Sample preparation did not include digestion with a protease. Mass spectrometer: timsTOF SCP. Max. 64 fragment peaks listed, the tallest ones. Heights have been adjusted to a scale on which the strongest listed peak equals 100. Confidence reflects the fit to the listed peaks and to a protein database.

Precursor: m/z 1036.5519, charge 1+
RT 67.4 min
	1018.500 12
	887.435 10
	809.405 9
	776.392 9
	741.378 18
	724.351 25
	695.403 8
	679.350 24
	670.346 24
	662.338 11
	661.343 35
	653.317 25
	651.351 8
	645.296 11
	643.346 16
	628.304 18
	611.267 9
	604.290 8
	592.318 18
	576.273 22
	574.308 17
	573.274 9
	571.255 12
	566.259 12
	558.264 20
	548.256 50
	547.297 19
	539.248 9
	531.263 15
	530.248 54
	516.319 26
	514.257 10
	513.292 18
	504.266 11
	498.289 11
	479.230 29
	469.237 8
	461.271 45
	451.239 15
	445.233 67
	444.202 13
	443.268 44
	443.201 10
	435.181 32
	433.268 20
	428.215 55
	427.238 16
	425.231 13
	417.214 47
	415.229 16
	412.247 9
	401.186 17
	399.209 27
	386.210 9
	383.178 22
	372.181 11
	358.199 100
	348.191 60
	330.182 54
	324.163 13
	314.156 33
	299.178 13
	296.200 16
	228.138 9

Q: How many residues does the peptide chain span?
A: Residues: 9.

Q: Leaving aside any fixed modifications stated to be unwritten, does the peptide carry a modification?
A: No, none.

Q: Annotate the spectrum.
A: 348.191 = b_3 | 358.199 = y_3 | 443.268 = b_4-18 | 445.233 = y_4 | 461.271 = b_4 | 558.264 = y_5-18 | 574.308 = b_5-18 | 576.273 = y_5 | 592.318 = b_5 | 651.351 = a_6 | 661.343 = b_6-18 | 662.338 = b_6-18 13C | 679.350 = b_6 | 776.392 = b_7 | 887.435 = b_8-18

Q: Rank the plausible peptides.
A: FLSIMSPEI
Certainty: 99%
Next best: none found

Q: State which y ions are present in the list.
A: y3, y4 and y5.

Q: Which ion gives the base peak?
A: Ion y_3 is the peak at m/z 358.199: the last 3 residues (PEI), charge 1+.